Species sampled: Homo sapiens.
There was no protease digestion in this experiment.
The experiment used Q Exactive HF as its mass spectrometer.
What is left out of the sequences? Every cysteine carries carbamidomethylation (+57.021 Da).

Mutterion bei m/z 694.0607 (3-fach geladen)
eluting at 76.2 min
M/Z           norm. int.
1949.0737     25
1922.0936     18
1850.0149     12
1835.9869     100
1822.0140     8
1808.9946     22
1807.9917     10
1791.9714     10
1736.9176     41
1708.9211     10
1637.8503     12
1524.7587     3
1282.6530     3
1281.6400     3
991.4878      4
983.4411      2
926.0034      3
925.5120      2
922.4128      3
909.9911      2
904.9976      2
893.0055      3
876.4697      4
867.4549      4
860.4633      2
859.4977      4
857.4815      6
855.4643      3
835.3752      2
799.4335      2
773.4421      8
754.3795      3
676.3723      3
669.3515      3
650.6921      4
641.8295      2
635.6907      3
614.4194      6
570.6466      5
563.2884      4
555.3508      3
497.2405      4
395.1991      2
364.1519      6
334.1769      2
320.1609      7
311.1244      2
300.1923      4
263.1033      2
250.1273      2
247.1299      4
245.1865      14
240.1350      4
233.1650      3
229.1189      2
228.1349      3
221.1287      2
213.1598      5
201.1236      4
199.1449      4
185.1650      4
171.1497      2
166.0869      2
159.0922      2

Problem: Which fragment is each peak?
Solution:
- 171.15: VV-CO internal
- 185.17: LV-CO internal
- 199.14: VV internal
- 201.12: DL-CO internal
- 213.16: LV internal
- 229.12: DL internal
- 240.14: b2
- 245.19: y2
- 754.38: b7
- 909.99: b17-NH3 2+
- 983.44: b9
- 1281.64: b12
- 1282.65: b12 isotope
- 1524.76: b14
- 1637.85: b15
- 1708.92: a16
- 1736.92: b16
- 1807.99: a17
- 1808.99: a17 isotope
- 1835.99: b17
- 1949.07: b18

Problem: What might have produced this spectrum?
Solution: [Gln->pyro-Glu]-QKAEADKNDKAVKDLVVLL (confidence 99%)

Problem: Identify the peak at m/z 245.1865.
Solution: Ion y2 is the peak at m/z 245.1865: the last 2 residues (LL), charge 1+.

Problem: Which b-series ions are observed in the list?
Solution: b2, b7, b9, b12, b14, b15, b16, b17 and b18.

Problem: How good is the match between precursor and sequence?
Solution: The mass error is +1.3 ppm, as the calculated m/z is 694.0598.

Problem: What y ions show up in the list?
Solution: y2.